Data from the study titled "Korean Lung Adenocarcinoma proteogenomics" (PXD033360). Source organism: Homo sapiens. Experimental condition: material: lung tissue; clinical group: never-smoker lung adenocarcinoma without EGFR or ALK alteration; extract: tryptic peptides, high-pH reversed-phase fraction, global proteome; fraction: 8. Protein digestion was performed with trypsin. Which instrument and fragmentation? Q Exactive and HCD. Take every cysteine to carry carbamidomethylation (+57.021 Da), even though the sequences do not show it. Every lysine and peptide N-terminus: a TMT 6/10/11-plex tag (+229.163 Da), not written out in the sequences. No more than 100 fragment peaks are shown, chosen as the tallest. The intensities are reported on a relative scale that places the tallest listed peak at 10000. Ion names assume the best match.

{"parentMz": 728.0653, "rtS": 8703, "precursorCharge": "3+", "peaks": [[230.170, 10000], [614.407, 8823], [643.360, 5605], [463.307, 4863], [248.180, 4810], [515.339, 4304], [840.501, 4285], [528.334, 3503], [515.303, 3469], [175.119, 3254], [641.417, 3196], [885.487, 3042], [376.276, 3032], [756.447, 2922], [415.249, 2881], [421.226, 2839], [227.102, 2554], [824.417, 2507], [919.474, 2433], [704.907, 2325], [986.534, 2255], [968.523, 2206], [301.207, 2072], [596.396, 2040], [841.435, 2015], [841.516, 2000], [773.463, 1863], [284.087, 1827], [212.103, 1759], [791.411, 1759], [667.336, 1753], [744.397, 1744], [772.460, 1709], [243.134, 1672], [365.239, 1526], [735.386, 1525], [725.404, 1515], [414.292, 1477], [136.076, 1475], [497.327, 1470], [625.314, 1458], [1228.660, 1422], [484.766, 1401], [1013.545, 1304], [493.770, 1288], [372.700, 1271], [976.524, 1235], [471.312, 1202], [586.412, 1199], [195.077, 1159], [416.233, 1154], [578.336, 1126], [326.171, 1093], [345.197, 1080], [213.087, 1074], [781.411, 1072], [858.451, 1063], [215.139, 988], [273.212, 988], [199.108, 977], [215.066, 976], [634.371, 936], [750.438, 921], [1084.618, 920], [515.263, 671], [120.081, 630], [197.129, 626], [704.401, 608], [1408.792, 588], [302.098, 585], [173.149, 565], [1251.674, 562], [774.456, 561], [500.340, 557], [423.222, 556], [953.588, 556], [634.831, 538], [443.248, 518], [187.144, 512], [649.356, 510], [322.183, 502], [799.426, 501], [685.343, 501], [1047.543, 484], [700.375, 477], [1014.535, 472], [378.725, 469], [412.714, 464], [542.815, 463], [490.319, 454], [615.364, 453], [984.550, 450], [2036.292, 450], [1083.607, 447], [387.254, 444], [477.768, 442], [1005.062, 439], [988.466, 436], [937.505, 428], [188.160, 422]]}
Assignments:
y1 +R	175.119
y6	744.397
y6++	372.700
y7++ +P	421.226
y8++ +L	477.768
y11++ +TLE	649.356
b1 +D	345.197
b2 +A	416.233
b3 +V	515.303
b4 +Q	643.360
b5 +L	756.447
b6 +E	885.487
b7 +T	986.534
b9 +LE	1228.660
y7-NH3	824.417
y7-NH3++	412.714
y8-NH3	937.505
b7-H2O	968.523
a4	615.364
internal PPGCVR	667.336
tag ion	230.170
Peptide: DAVQLETLELPPGCVRR (99%)
Monoisotopic mass: 2181.1779 Da
Mass error: -1.7 ppm
Bonds covered: 11 of 16
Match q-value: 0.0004
Protein: Peptidyl-prolyl cis-trans isomerase FKBP10 (FKBP10, Q96AY3)
Residues: 266-282
Neutral mass: 2181.174 Da